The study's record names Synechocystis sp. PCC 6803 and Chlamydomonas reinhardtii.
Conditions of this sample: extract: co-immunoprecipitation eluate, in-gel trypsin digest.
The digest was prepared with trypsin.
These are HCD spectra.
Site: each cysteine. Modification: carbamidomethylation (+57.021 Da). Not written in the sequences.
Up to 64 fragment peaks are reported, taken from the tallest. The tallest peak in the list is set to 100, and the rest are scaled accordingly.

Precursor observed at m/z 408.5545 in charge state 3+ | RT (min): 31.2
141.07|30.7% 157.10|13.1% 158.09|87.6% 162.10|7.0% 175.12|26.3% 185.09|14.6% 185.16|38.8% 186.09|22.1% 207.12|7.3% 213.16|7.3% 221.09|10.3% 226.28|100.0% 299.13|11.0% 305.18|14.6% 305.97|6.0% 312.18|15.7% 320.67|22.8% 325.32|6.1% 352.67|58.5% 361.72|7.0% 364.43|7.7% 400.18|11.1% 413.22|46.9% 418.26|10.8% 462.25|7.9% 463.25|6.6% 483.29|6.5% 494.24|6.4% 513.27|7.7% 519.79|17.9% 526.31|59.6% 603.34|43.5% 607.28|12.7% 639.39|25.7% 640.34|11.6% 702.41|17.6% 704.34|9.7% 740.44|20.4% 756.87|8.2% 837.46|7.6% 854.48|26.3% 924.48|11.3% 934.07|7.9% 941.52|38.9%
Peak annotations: {"175.12": "y1 +R", "312.18": "y2 +H", "413.22": "y3 +T", "207.12": "y3++", "526.31": "y4 +L", "639.39": "y5 +L", "740.44": "y6 +T", "854.48": "y7 +N", "941.52": "y8 +S", "519.79": "y9++ +P", "186.09": "b2 +NA", "361.72": "y6-H2O++", "837.46": "y7-NH3", "924.48": "y8-NH3", "462.25": "y8-H2O++", "158.09": "a2", "157.10": "internal PS-CO", "185.09": "internal PS", "299.13": "internal PSN", "400.18": "internal PSNT", "513.27": "internal PSNTL"}
Suggested sequence: NAPSNTLLTHR - 0.99
Mass error: -0.1 ppm
Explained intensity: 52%
Observed mass: 1222.642 Da
Stretches of unproven order: N1-A2